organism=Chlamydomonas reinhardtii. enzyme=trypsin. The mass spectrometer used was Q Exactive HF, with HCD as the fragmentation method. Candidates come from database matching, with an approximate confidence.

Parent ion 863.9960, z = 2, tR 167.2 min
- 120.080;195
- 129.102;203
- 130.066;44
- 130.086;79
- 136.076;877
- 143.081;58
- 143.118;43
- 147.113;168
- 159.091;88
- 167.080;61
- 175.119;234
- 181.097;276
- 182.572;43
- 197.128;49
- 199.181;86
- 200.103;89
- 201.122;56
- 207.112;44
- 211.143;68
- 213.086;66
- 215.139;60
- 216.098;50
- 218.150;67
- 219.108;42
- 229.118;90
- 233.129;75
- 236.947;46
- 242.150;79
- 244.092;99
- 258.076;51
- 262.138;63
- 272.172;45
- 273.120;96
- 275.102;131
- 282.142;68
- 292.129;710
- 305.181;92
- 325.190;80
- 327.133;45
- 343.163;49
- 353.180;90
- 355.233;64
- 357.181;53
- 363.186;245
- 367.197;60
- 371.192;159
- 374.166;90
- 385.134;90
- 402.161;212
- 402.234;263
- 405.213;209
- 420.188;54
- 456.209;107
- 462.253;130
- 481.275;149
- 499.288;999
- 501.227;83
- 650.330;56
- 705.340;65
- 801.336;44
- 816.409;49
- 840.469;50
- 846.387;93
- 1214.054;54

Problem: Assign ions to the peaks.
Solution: {"y1": 147.113, "y2": 218.150, "y3": 305.181, "y4": 402.234, "y5": 499.288, "b2": 292.129, "b3": 405.213, "y1-H2O": 129.102, "y1-NH3": 130.086, "y2-NH3": 201.122, "y5-H2O": 481.275, "b2-NH3": 275.102, "int AA": 143.081, "int QA": 200.103, "int LP": 211.143, "int DL": 229.118, "int QL": 242.150, "int PPS": 282.142, "int PPSA": 353.180, "int QLL": 355.233, "imm Y": 136.076}

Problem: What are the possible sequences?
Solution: YQLLQAAVDLLPPSAK
Probability: 99%

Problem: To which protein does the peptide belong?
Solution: PF6 protein (CHLRE_10g434400v5, Q9ATK5), residues 748 to 763.

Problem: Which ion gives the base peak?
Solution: The peak at m/z 499.288 is y5: the last 5 residues (PPSAK), charge 1+.

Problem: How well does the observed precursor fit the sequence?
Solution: The deviation from the calculated m/z of 863.9905 is +6.3 ppm.